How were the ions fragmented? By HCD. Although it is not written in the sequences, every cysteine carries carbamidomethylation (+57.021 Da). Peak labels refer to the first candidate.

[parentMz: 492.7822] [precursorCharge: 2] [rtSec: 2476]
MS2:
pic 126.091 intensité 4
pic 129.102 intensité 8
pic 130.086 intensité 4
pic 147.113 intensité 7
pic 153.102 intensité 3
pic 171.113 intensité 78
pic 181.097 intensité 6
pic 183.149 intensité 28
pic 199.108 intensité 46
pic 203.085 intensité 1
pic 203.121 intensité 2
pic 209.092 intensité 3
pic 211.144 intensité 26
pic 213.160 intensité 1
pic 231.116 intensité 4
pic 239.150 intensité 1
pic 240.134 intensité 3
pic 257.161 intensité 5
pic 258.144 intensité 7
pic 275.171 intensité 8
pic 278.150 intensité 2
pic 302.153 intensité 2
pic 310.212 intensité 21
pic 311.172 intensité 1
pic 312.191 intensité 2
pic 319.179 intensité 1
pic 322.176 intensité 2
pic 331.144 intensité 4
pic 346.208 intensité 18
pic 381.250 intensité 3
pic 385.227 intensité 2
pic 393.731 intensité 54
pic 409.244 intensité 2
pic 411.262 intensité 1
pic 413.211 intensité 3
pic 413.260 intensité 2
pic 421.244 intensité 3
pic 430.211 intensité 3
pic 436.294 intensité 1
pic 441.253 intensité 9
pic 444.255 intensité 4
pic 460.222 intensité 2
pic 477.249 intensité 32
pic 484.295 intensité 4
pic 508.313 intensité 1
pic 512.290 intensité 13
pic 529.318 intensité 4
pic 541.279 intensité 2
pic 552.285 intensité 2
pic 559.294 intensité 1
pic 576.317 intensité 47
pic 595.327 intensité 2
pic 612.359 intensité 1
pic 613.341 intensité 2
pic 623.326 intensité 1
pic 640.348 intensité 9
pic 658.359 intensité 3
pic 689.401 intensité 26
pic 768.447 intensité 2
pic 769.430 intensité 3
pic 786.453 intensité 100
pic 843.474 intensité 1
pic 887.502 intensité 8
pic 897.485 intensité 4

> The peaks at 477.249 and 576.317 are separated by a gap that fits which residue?
Peak-to-peak difference 99.068; matches valine (V), residue mass 99.068.

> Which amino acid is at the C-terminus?
Lysine (K).

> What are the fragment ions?
147.11 is y1 +K, 275.17 is y2 +Q, 346.21 is y3 +A, 477.25 is y4 +M, 576.32 is y5 +V, 689.40 is y6 +L, 786.45 is y7 +P, 393.73 is y7^2, 887.50 is y8 +T, 444.26 is y8^2, 199.11 is b2 +PT, 409.24 is b4 +PL, 508.31 is b5 +V, 129.10 is y1-18, 130.09 is y1-17, 257.16 is y2-18, 258.14 is y2-17, 460.22 is y4-17, 559.29 is y5-17, 769.43 is y7-17, 181.10 is b2-18, 278.15 is b3-18, 171.11 is a2, 381.25 is a4, 183.15 is int PL-28, 203.09 is int MA, 203.12 is int VM-28, 211.14 is int PL, 213.16 is int LV, 231.12 is int VM, 302.15 is int VMA, 310.21 is int PLV, 312.19 is int TPL, 331.14 is int MAQ, 411.26 is int TPLV, 430.21 is int VMAQ, 441.25 is int PLVM, 512.29 is int PLVMA, 640.35 is int PLVMAQ

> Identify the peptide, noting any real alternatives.
1. PTPLVMAQK (0.99)

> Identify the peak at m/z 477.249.
Peak at m/z 477.249, assigned y4: the last 4 residues (MAQK), charge 1+.

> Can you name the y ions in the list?
y1, y2, y3, y4, y5, y6, y7 and y8.

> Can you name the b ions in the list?
b2, b4 and b5.